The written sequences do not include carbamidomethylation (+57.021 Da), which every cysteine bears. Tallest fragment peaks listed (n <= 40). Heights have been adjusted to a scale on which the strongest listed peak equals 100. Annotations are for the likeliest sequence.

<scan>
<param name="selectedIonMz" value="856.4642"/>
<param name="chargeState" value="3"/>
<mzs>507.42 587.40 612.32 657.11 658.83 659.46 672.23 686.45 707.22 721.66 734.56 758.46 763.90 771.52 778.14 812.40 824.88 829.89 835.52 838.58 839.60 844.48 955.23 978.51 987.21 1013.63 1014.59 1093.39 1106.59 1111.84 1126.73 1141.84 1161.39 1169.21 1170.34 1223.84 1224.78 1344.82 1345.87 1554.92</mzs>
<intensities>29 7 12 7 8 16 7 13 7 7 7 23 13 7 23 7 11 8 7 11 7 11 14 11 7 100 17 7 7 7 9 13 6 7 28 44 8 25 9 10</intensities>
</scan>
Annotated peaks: y9 at 1013.63, y9++ at 507.42, y10 at 1126.73, y11 at 1223.84, y11++ at 612.32, y17++ at 955.23, y19++ at 1093.39, y20++ at 1141.84, y21++ at 1170.34, b6 at 659.46, b7 at 758.46, b12 at 1344.82, b13++ at 721.66, b14 at 1554.92, b14++ at 778.14, y9 isotope at 1014.59, y11 isotope at 1224.78, b12 isotope at 1345.87
Interpretation: PMGPYIVTKDELPLPENVNIVTK (0.90)
Elemental formula: C117H191N27O35S; Mass error: -0.3 ppm; Share of listed intensity explained: 68%; Protein: Uncharacterized protein SAV0968 (SAV0968, Q99VC2); Protein's organism: Staphylococcus aureus; Neutral mass: 2566.371 Da; Residues the ladder does not order: P1-M2, Y5-I6, T8-L12, P15-K23

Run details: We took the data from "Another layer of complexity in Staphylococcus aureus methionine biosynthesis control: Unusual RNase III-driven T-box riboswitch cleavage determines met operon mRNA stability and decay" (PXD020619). In terms of species, the sample is from Staphylococcus aureus subsp. aureus str. Newman. Sample details: strain: Newman; material: cells; medium: chemically defined medium without methionine; treatment: methionine addition after methionine deprivation; dose: 10 mM methionine. Protease used: trypsin. Expect fragment mass errors of up to 0.5 m/z.